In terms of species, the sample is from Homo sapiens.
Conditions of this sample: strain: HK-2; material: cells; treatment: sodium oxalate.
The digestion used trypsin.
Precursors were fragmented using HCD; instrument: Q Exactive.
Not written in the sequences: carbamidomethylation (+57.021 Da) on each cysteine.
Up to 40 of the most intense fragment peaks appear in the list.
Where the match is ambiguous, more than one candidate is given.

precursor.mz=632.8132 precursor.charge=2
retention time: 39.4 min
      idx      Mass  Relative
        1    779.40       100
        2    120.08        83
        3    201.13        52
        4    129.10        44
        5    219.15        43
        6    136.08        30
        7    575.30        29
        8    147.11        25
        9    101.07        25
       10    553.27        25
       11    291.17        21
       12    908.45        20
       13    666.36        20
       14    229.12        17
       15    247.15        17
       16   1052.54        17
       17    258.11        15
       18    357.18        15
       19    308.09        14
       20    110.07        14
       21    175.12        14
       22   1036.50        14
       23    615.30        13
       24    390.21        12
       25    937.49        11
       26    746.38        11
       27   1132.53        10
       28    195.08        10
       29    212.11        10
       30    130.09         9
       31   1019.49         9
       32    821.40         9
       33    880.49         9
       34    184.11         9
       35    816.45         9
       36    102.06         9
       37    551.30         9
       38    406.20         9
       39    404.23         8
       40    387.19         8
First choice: DIQEPMFSAAR
Estimated confidence: near certain, 99%
Also possible: none close
Mods: none
Molecular formula: C54H85N15O18S
Bond coverage: 7 of 10
Protein: Ubiquilin-4 (UBQLN4, Q9NRR5)
Residues: 288-298
Organism: Homo sapiens
Termini: one end was not made by the enzyme
Residues whose order the peaks leave open: P5-M6, S8-A10
Peaks accounted for:
mz,ion
101.07,immonium Q
102.06,immonium E
120.08,immonium F
175.12,y1
201.13,a2
229.12,b2
357.18,b3
390.21,y7 2+
404.23,y4
551.30,y5
575.30,y10 2+
779.40,y7
908.45,y8
1019.49,y9-NH3
1036.50,y9